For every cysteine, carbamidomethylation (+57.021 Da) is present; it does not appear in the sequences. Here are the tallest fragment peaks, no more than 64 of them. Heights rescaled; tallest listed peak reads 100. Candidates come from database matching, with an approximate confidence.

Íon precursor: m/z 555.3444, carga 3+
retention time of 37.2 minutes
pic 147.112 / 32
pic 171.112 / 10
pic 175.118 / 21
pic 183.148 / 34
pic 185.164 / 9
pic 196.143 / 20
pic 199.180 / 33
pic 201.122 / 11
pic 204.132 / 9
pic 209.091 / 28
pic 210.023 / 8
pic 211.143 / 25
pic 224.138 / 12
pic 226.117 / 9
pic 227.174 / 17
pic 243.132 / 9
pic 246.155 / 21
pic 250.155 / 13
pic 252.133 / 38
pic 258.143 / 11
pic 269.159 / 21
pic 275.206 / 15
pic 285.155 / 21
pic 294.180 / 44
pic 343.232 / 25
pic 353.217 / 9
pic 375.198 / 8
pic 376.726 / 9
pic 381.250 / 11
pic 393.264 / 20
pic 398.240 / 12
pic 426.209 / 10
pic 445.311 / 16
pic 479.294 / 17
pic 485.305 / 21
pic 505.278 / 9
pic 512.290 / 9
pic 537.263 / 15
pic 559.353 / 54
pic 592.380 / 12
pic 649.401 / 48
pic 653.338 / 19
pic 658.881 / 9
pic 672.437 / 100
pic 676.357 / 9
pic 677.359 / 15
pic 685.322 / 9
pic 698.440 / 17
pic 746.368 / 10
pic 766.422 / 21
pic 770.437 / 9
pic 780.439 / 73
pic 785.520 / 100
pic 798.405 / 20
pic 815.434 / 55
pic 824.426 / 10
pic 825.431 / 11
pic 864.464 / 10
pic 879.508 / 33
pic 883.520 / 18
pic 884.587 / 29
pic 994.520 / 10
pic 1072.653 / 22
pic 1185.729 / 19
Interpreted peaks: y1 at 147.11, y2 at 275.21, y4 at 445.31, y5 at 559.35, y6 at 672.44, y7 at 785.52, y7 2+ at 393.26, y8 at 884.59, y10 at 1072.65, y11 at 1185.73, y13 2+ at 698.44, b2 at 269.16, b4 at 479.29, b5 at 592.38, b6 at 649.40, b7 at 780.44, b8 at 879.51, b2-NH3 at 252.13, int LG at 171.11, int PI-CO at 183.15, int IL-CO at 199.18, int PI at 211.14, int IL at 227.17, int ING at 285.16, int PILG at 381.25, int IING at 398.24, int PILGM at 512.29
First choice: (+26)-NKPILGMVIINGLKK (90%)
Modifications: an acetaldehyde adduct on the N-terminus
Mass error: -6.3 ppm
Explained intensity: 60%
Backbone bonds with an ion: 11 of 14
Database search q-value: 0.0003
Protein match: DUF2147 domain-containing protein (Fjoh_3486, A5FE62)
Location: 75-89
Precursor neutral mass: 1663.011 Da
Stretches of unproven order: N1-K2, P3-I4, G12-L13

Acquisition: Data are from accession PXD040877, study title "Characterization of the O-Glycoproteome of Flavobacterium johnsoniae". Sample source (organism): Flavobacterium johnsoniae UW101. Sample details: strain: UW101; material: soluble fraction; extract: SDS-PAGE gel bands, trypsin digest. Digestion enzyme: trypsin. The instrument in this experiment was Orbitrap Fusion Lumos.